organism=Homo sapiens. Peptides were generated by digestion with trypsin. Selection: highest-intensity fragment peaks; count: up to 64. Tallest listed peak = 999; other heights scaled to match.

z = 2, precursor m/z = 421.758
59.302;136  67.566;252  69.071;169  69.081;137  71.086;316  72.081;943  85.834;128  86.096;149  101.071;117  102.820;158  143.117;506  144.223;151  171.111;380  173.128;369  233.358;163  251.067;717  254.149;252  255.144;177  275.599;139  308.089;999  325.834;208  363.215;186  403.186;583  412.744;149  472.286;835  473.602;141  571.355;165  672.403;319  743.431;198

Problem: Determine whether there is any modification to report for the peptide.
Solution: The answer is no.

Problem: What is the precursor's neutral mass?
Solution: The neutral mass is 841.501 Da, from (m/z − 1.00728) × 2.

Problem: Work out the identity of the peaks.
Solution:
imm V	72.081
y4	472.286
a2	143.117
b2	171.111
y6	672.403
b3-H2O	254.149
y7	743.431
y7-H2O 2+	363.215
y2-NH3	255.144
b6	571.355
imm L/I	86.096

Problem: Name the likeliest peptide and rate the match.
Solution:
1. VATVSLPR, 99%

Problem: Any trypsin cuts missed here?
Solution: No.